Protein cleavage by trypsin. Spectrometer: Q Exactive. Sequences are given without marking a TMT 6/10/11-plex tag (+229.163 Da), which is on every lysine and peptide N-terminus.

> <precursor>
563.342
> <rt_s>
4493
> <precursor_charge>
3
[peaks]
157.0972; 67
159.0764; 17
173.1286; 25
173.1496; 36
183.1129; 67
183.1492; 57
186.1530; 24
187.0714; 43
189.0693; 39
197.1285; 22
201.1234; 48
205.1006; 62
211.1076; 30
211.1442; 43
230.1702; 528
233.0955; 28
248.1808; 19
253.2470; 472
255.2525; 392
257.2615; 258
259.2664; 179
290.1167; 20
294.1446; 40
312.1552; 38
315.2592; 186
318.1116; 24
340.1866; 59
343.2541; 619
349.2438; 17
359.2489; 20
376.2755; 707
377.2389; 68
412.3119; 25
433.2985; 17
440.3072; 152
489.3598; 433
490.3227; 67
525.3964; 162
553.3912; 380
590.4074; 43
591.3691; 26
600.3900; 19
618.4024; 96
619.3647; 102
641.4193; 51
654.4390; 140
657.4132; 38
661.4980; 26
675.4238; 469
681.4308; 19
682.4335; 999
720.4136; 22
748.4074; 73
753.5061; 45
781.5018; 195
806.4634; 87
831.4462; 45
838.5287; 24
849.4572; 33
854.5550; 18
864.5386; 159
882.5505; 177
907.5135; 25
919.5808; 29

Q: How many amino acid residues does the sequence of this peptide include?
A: The peptide has 11 residues.

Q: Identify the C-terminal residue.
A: Lysine (K).

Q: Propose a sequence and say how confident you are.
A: LPIEVTMGELK (very high, 99%)

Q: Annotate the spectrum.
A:
y1 +K 376.2755
y2 +L 489.3598
y3 +E 618.4024
y4 +G 675.4238
y5 +M 806.4634
y6 +T 907.5135
b1 +L 343.2541
b2 +P 440.3072
b3 +I 553.3912
b4 +E 682.4335
b5 +V 781.5018
b6 +T 882.5505
y1-NH3 359.2489
y3-H2O 600.3900
y4-H2O 657.4132
b6-H2O 864.5386
a1 315.2592
a2 412.3119
a3 525.3964
a4 654.4390
a5 753.5061
a6 854.5550
internal-GE-CO 159.0764
internal-VT-CO 173.1286
internal-VT-H2O 183.1129
internal-PI-CO 183.1492
internal-GE 187.0714
internal-MG 189.0693
internal-VT 201.1234
internal-TM-CO 205.1006
internal-PI 211.1442
internal-TM 233.0955
internal-TMG 290.1167
internal-MGE 318.1116
internal-PIE 340.1866
tag ion 230.1702

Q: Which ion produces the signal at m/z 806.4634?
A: The peak at m/z 806.4634 comes from y5, that is, the last 5 residues (MGELK), charge 1+.

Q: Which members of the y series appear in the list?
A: y1, y2, y3, y4, y5 and y6.

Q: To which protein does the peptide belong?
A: NADP-dependent oxidoreductase domain-containing protein (KIW84_035692, A0A9D4Y2B1, Pisum sativum), residues 135 to 145; the same sequence is also encoded elsewhere (other genes: 1).

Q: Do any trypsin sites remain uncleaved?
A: Missed cleavages: none.